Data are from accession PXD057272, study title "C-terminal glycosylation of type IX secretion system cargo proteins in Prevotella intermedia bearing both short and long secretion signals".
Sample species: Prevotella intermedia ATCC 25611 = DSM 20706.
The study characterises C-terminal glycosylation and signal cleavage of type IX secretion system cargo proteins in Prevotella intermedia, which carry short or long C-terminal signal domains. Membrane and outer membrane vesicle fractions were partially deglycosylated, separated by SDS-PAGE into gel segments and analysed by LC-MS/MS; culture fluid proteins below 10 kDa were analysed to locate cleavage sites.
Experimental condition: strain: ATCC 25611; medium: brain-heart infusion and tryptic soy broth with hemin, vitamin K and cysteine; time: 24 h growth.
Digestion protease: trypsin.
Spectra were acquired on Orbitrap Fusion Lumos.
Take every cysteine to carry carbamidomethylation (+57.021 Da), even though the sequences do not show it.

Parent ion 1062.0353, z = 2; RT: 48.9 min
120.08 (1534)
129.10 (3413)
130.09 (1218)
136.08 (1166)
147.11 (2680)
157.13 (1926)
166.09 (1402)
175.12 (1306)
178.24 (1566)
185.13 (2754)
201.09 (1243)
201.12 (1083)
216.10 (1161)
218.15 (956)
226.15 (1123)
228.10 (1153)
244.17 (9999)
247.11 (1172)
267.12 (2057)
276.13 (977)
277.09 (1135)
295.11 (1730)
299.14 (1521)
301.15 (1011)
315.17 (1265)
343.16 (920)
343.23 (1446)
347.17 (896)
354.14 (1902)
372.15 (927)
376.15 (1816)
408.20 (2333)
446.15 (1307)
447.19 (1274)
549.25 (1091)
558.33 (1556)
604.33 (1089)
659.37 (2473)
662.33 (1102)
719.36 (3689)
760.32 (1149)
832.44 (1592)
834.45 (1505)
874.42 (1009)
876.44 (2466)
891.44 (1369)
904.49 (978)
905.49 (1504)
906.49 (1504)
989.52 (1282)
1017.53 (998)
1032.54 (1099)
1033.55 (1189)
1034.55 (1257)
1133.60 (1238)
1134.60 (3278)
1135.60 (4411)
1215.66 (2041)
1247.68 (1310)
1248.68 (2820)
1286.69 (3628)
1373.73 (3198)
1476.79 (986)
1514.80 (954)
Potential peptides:
* M(ox)FLDNISPSLIGSQGTDIAK (high, 90%)
Elemental formula: C92H151N23O32S | Calculated mass: 2122.0616 Da | Intensity explained: 27% | Cleavages seen: 9 of 19 | Observed mass: 2122.056 Da | Stretches of unproven order: M1-F2, D4-I6, P8-L10, G12-Q14, G15-I18
Peak identities: imm F (120.08); y1-H2O+ (129.10); y1-NH3+ (130.09); y1+ (147.11); y2-NH3+ (201.12); y2+ (218.15); a2+ (267.12); b2+ (295.11); int. NIS (315.17); int. LDN (343.16); b3+ (408.20); y6+ (604.33); y9+ (876.44); y10+ (989.52); y13+ (1286.69); y14+ (1373.73)
Probably co-isolated: VM(ox)EAYEGLGLNVIGIDASEK (2+, m/z 1062.53): b2+ (247.11); b3+ (376.15); b4+ (447.19); y5+ (549.25); y6+ (662.33); y7+ (719.36); y8+ (832.44); y12+ (1215.66); y15+ (1514.80)